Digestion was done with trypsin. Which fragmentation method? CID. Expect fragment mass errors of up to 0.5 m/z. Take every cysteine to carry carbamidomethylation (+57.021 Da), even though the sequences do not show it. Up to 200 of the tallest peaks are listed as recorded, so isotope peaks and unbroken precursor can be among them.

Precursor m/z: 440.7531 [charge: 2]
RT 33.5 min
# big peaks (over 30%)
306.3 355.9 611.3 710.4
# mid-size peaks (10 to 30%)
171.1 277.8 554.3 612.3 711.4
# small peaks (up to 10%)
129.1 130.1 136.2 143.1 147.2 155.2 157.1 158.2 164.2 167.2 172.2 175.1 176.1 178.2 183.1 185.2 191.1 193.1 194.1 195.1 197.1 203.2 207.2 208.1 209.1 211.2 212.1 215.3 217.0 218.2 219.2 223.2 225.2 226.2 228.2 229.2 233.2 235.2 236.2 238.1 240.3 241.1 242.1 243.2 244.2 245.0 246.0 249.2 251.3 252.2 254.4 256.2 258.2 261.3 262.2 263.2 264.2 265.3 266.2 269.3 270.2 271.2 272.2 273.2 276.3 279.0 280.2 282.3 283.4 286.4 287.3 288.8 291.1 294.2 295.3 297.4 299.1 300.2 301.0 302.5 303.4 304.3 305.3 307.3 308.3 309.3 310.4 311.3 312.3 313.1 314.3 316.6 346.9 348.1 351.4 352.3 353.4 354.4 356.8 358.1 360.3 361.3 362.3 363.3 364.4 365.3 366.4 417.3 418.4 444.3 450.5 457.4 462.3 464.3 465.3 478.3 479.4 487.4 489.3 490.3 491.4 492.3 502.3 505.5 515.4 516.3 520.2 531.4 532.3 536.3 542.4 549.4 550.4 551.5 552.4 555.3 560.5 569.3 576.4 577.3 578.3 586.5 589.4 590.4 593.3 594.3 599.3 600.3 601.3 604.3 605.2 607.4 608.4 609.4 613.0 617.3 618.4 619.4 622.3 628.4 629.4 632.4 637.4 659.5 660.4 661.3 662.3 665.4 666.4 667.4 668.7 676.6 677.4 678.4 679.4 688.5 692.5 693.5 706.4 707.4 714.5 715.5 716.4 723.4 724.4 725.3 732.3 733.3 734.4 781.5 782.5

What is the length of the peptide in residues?
Its length is 8 residues.

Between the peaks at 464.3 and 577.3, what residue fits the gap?
Delta = 113.0; match: leucine or isoleucine (L/I) (residue mass 113.1).

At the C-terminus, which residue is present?
R = arginine.

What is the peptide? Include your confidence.
1) VAVGHIER [0.99]

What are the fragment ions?
175.1 y1+; 304.3 y2+; 417.3 y3+; 554.3 y4+; 277.8 y4++; 611.3 y5+; 306.3 y5++; 710.4 y6+; 355.9 y6++; 781.5 y7+; 171.1 b2+; 270.2 b3+; 464.3 b5+; 577.3 b6+; 706.4 b7+; 143.1 a2+; 418.4 y3+ isotope; 465.3 b5+ isotope; 555.3 y4+ isotope; 578.3 b6+ isotope; 612.3 y5+ isotope; 707.4 b7+ isotope; 711.4 y6+ isotope; 782.5 y7+ isotope

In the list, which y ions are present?
y1, y2, y3, y4, y5, y6 and y7.

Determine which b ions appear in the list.
b2, b3, b5, b6 and b7.

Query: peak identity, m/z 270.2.
The identity of the m/z 270.2 peak is b3+: the first 3 residues (VAV), charge 1+.

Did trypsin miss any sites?
It has none.